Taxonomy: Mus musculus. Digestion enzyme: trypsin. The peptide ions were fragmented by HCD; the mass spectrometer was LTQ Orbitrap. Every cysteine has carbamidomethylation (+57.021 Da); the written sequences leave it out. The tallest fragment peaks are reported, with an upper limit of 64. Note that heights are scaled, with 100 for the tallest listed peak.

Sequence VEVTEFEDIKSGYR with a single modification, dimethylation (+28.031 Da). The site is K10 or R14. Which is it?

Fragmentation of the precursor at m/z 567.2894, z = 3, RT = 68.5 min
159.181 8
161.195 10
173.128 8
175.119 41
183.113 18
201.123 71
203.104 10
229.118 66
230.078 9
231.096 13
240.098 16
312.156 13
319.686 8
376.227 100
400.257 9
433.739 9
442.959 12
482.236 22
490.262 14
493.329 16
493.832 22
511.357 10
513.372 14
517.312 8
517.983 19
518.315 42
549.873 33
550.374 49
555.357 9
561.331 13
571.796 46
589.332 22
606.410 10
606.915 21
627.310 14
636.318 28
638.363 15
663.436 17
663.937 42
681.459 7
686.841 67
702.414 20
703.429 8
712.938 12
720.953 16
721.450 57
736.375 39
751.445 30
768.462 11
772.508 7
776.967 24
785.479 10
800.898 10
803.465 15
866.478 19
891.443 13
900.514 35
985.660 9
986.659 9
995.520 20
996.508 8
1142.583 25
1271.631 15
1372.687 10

The fragment evidence, y1 at 175.119 and y4 at 482.236, agrees with K10 but not with R14. The answer is K10, corresponding to VEVTEFEDIK[+28.0313]SGYR.

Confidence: probable
Assigned peaks:
| m/z | ion |
|---|---|
| 175.12 | y1 |
| 482.24 | y4 |
| 638.36 | y5 |
| 319.69 | y5²⁺ |
| 751.45 | y6 |
| 376.23 | y6²⁺ |
| 866.48 | y7 |
| 433.74 | y7²⁺ |
| 995.52 | y8 |
| 1142.58 | y9 |
| 571.80 | y9²⁺ |
| 1271.63 | y10 |
| 636.32 | y10²⁺ |
| 1372.69 | y11 |
| 686.84 | y11²⁺ |
| 736.38 | y12²⁺ |
| 800.90 | y13²⁺ |
| 229.12 | b2 |
| 627.31 | y10-H2O²⁺ |
| 201.12 | a2 |
| 203.10 | internal-TE-CO |
| 231.10 | internal-TE |